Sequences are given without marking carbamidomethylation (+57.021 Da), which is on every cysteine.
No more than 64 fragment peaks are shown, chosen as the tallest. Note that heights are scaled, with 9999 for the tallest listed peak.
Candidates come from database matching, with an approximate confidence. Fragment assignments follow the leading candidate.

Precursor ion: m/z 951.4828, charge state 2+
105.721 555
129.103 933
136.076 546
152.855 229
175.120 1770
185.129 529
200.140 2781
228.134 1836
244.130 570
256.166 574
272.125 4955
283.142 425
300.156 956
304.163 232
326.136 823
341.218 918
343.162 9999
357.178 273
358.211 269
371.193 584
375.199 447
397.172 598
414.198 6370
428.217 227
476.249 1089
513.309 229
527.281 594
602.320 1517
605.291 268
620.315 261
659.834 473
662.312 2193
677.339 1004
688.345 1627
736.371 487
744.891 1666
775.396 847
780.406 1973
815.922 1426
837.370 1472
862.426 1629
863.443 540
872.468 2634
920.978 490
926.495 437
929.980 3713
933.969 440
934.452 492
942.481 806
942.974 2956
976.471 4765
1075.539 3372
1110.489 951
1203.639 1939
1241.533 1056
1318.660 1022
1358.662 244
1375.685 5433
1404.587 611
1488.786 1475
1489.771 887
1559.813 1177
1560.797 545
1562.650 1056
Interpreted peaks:
| m/z | ion |
|---|---|
| 343.162 | b3 |
| 414.198 | b4 |
| 1375.685 | y13 |
| 272.125 | b2 |
| 976.471 | y9 |
| 1075.539 | y10 |
| 942.974 | parent-17^2 |
| 872.468 | y17^2 |
| 662.312 | y6 |
| 780.406 | y15^2 |
| 1203.639 | y11 |
| 175.120 | y1 |
| 744.891 | y14^2 |
| 862.426 | y8 |
| 688.345 | y13^2 |
| 602.320 | y11^2 |
| 815.922 | y16^2 |
| 1559.813 | y15 |
| 476.249 | y4 |
| 1318.660 | y12 |
| 300.156 | int. LGE |
| 775.396 | y7 |
| 942.481 | parent-18^2 |
| 527.281 | b5 |
| 256.166 | int. LAA |
| 244.130 | a2 |
| 185.129 | int. LA |
| 736.371 | y14-17^2 |
| 659.834 | y12^2 |
| 375.199 | y3 |
| 926.495 | b9 |
| 357.178 | int. ALGD |
| 605.291 | y5 |
| 1358.662 | y13-17 |
| 304.163 | y2 |
Proposed peptide: [Carbamyl]-DLAALGDKVNSLGETAER
Certainty: 85%
PTMs: carbamylation on the N-terminus
Calculated monoisotopic mass: 1900.9490 Da
Intensity explained: 72%
Cleavages seen: 17 of 17
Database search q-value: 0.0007
Protein: Spectrin alpha chain, non-erythrocytic 1 (SPTAN1, Q13813)
Position in protein: 1281-1298
Protein's organism: Homo sapiens
Precursor neutral mass: 1900.951 Da

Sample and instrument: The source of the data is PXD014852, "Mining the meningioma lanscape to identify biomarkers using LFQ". The biological material was derived from Homo sapiens. Experimental condition: material: brain tumor tissue; clinical group: meningioma. Protein digestion was performed with trypsin. Fragmentation by HCD; spectra measured on Q Exactive.